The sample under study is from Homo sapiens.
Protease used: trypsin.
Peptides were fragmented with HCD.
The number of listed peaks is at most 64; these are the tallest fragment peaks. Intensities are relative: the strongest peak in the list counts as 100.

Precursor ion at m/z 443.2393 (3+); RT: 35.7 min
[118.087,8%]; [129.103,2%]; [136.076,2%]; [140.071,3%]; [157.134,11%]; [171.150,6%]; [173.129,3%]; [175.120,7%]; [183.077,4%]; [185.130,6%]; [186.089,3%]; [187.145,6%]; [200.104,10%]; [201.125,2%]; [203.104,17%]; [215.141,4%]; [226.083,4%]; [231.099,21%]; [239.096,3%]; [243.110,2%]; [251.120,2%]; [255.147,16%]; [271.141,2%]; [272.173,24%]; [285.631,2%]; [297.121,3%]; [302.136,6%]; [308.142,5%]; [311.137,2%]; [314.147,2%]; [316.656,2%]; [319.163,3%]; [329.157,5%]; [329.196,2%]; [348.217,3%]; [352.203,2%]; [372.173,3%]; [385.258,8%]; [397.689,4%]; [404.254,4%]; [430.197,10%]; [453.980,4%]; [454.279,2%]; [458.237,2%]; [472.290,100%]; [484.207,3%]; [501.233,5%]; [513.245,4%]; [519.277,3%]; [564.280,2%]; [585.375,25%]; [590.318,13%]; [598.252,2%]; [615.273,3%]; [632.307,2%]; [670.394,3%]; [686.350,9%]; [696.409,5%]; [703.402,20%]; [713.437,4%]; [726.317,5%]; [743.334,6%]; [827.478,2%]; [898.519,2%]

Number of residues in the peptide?
Residue count: 12.

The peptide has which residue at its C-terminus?
R, that is, arginine.

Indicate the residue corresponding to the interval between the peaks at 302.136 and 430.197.
A residue mass of 128.059, that of glutamine (Q), matches the observed gap of 128.061.

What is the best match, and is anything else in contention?
TEAQANQISLPR, probability 0.99

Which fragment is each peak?
- 175.120: y1
- 272.173: y2
- 385.258: y3
- 472.290: y4
- 585.375: y5
- 713.437: y6
- 827.478: y7
- 898.519: y8
- 231.099: b2
- 302.136: b3
- 430.197: b4
- 501.233: b5
- 615.273: b6
- 743.334: b7
- 255.147: y2-NH3
- 454.279: y4-H2O
- 696.409: y6-NH3
- 348.217: y6-H2O 2+
- 484.207: b5-NH3
- 598.252: b6-NH3
- 726.317: b7-NH3
- 203.104: a2
- 173.129: int IS-CO
- 186.089: int AN
- 200.104: int AQ
- 201.125: int IS
- 243.110: int NQ
- 271.141: int AQA
- 314.147: int QAN

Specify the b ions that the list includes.
b2, b3, b4, b5, b6 and b7.